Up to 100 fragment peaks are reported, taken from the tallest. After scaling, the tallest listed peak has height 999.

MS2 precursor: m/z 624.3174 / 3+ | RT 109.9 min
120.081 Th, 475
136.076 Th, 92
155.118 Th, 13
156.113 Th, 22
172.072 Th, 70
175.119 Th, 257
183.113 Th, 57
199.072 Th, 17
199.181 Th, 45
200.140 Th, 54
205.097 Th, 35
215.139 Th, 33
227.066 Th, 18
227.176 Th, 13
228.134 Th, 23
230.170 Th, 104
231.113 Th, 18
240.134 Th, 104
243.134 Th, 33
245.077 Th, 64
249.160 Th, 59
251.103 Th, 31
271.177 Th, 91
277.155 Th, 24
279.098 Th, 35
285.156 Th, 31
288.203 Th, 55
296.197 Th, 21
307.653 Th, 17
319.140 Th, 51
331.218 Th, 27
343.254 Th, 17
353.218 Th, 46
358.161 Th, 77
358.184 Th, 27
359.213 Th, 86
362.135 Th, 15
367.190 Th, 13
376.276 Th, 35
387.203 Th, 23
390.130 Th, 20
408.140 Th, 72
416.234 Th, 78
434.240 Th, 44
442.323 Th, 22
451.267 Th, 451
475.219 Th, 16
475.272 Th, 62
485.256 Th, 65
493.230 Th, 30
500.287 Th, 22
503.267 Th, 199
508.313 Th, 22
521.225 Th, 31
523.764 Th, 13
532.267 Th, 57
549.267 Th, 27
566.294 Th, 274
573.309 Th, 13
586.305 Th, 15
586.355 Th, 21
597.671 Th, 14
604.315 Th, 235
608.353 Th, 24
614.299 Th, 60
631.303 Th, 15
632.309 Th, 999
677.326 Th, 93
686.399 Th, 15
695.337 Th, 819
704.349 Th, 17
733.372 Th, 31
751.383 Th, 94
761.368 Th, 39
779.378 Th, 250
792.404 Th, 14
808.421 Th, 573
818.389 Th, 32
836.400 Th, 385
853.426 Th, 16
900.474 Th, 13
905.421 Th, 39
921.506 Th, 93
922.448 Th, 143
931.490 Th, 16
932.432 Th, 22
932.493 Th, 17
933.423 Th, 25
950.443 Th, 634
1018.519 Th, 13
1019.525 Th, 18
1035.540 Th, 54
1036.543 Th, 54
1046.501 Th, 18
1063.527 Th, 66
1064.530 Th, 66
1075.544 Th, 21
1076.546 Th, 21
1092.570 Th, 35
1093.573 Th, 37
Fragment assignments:
ion	m/z
y1 +R	175.119
y2 +I	288.203
y3 +Y	451.267
y4 +D	566.294
y5 +E	695.337
y6 +I	808.421
y7 +L	921.506
y8 +N	1035.540
y9 +G	1092.570
b1 +[TMT6plex]-E	359.213
b2 +G	416.234
b3 +S	503.267
b4 +E	632.309
b5 +F	779.378
b6 +G	836.400
b7 +N	950.443
b8 +L	1063.527
y2-17	271.177
y3-17	434.240
y4-17	549.267
y5-18	677.326
y8-17	1018.519
y9-17	1075.544
b3-18	485.256
b4-18	614.299
b5-18	761.368
b6-18	818.389
b7-18	932.432
b7-17	933.423
b8-17	1046.501
a1	331.218
a3	475.272
a4	604.315
a5	751.383
a7	922.448
int(GN)	172.072
int(LI-28)	199.181
int(NL-28)	200.140
int(FG)	205.097
int(IE-28)	215.139
int(ED-18)	227.066
int(LI)	227.176
int(NL)	228.134
int(IE)	243.134
int(ED)	245.077
int(YI-28)	249.160
int(DY-28)	251.103
int(YI)	277.155
int(DY)	279.098
int(GNL)	285.156
int(FGN)	319.140
int(IED)	358.161
int(EDY-18)	390.130
int(EDY)	408.140
int(IEDY)	521.225
immonium F	120.081
immonium Y	136.076
whole tag	230.170
y8 iso1	1036.543
b8 iso1	1064.530
y9-17 iso1	1076.546
y9 iso1	1093.573
Sequences that fit: {"[TMT6plex]-EGSEFGNLIEDYIR": "very strong"}
Mods: a TMT 6/10/11-plex tag on the N-terminus
Molecular formula: C80[13C]4H128N19[15N]O28
Theoretical neutral mass: 1869.9311 Da
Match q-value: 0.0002
Protein match: adenylate kinase (Cmpk, Q8IGD0)
Organism: Drosophila melanogaster
Order not fixed by the main ion series: none

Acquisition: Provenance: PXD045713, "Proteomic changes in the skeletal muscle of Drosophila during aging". The sample was obtained from Drosophila melanogaster. Sample conditions: run type: fraction series; strain: w1118; material: thorax (skeletal muscle), male; mixed conditions: age 1 week and 8 weeks; fraction: 11. The sample was digested using trypsin. Fragmentation by HCD; spectra measured on Orbitrap Fusion.